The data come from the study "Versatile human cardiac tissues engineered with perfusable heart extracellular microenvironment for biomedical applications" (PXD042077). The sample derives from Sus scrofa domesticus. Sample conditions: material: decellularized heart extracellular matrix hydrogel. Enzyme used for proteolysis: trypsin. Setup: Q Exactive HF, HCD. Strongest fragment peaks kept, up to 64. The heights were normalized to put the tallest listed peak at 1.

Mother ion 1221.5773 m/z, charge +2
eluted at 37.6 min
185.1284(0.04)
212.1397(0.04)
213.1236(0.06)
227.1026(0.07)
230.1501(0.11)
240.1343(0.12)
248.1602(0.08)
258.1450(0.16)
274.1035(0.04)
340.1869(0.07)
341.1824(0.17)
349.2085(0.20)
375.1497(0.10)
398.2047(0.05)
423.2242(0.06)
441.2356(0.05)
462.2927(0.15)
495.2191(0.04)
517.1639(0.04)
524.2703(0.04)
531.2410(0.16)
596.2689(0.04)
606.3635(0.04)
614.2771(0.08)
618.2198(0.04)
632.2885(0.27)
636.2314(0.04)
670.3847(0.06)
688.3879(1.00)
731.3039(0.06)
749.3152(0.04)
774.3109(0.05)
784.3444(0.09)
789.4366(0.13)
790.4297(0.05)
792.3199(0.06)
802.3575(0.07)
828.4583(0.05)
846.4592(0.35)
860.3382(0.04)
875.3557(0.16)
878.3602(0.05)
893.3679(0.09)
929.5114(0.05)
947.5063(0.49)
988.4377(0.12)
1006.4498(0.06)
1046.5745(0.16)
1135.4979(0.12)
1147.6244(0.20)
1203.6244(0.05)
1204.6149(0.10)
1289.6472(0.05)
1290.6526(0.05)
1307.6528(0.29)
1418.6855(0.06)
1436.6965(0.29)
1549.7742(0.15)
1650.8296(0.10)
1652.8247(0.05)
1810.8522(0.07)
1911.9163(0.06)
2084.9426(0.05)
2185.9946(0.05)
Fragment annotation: 688.3879 -> y6, 947.5063 -> y9, 846.4592 -> y8, 1307.6528 -> y12, 1436.6965 -> y13, 632.2885 -> b6, 349.2085 -> y3, 1147.6244 -> y11, 341.1824 -> b3-H2O, 531.2410 -> b5, 1046.5745 -> y10, 258.1450 -> b2, 875.3557 -> b8-H2O, 1549.7742 -> y14, 462.2927 -> y4, 789.4366 -> y7, 1135.4979 -> b10, 240.1343 -> b2-H2O, 988.4377 -> b9-H2O, 230.1501 -> a2, 375.1497 -> int(TTGD), 1650.8296 -> y15, 893.3679 -> b8, 248.1602 -> y2, 614.2771 -> b6-H2O, 340.1869 -> int(PEL), 1810.8522 -> y16, 227.1026 -> int(PE), 1006.4498 -> b9, 1911.9163 -> y17, 1418.6855 -> y13-H2O, 792.3199 -> b7, 441.2356 -> int(TPEL), 1290.6526 -> y12-H2O iso1, 398.2047 -> b4-H2O, 774.3109 -> b7-H2O, 1289.6472 -> y12-H2O, 274.1035 -> int(TGD)
Match: (+57.02)-VTTGDTC(+57.02)TLEC(+57.02)TVTGTPELTTK
Probability: 0.75
Precursor neutral mass: 2441.140 Da